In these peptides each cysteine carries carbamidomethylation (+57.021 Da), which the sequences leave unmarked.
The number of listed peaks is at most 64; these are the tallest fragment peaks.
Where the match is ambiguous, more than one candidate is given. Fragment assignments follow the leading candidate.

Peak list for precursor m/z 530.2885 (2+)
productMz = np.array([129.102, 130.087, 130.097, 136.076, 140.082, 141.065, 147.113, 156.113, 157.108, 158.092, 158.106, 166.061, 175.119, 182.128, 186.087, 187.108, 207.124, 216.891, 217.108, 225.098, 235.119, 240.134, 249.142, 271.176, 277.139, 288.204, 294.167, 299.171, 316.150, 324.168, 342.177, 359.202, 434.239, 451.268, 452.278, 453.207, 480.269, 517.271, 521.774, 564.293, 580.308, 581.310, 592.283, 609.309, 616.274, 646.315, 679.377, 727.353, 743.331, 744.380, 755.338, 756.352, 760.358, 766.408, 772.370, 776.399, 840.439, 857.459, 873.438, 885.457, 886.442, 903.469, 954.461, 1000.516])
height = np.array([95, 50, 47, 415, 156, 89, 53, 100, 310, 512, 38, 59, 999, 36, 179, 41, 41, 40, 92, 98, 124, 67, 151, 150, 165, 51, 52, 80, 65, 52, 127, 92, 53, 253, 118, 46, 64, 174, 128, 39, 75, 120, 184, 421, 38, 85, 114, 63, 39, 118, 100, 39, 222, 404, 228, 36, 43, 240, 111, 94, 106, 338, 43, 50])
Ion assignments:
| m/z | ion |
|---|---|
| 136.08 | Imm-Y |
| 157.11 | y1-H2O+ |
| 158.09 | y1-NH3+ |
| 175.12 | y1+ |
| 187.11 | int SV |
| 225.10 | int HS |
| 271.18 | y2-NH3+ |
| 277.14 | b2-NH3+ |
| 288.20 | y2+ |
| 294.17 | b2+ |
| 316.15 | int SVE |
| 324.17 | int HSV |
| 434.24 | y3-NH3+ |
| 451.27 | y3+ |
| 453.21 | int HSVE |
| 480.27 | b4+ |
| 521.77 | precursor-NH3++ |
| 580.31 | y4+ |
| 581.31 | a5+ |
| 592.28 | b5-NH3+ |
| 609.31 | b5+ |
| 679.38 | y5+ |
| 744.38 | a6+ |
| 766.41 | y6+ |
| 772.37 | b6+ |
| 857.46 | a7+ |
| 885.46 | b7+ |
| 886.44 | y7-NH3+ |
| 903.47 | y7+ |
Top hit: RHSVEYLR
Confidence: very strong, 99%
Close rivals: none in contention
Mods: none
Elemental formula: C46H74N16O13
Calculated monoisotopic mass: 1058.5621 Da
Explained intensity: 67%
Bonds covered: 7 of 7
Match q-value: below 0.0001
Source protein: Asparagine--tRNA ligase (asnS, B4EVB9)
Position in protein: 115-122
Species: Proteus mirabilis
Residues the ladder does not order: none
Likely co-fragmented peptide: NALNEGTPSR (2+, m/z 529.76): b2+ 186.09, b3+ 299.17, y3+ 359.20, y5+ 517.27, y6+ 646.32, y7+ 760.36, y8+ 873.44

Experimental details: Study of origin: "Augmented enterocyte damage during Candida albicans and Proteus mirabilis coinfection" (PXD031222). Species in the dataset: Candida albicans and Proteus mirabilis HI4320. Digestion: trypsin. The mass spectrometer used for acquisition was Q Exactive HF.